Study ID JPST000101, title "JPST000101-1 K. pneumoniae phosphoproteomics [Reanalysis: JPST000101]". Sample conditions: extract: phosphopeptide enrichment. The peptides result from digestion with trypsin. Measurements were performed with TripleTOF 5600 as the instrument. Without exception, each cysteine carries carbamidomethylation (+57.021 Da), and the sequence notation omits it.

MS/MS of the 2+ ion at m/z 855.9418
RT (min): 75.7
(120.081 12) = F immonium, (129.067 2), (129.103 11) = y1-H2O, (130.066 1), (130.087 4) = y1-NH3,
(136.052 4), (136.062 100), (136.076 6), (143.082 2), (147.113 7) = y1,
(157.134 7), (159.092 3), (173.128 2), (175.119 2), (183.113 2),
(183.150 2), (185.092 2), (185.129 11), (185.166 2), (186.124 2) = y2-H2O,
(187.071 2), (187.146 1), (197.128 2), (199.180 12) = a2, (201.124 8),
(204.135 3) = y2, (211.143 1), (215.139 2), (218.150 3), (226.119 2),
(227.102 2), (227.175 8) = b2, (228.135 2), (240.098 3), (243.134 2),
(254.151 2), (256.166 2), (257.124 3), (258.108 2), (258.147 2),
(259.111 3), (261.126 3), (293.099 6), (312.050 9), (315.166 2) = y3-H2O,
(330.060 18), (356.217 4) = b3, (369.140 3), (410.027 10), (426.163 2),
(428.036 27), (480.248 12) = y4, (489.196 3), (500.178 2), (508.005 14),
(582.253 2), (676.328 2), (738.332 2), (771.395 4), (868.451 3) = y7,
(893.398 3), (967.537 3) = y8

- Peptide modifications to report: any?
  Nope.

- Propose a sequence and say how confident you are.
  LLEQEMVQFLFEGK (99%)

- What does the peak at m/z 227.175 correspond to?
  That peak, m/z 227.175, is b2: the first 2 residues (LL), charge 1+.

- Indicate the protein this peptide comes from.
  Probable Fe(2+)-trafficking protein (KPN78578_33300, A6TDX0), residues 65 to 78.

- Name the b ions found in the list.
  b2 and b3.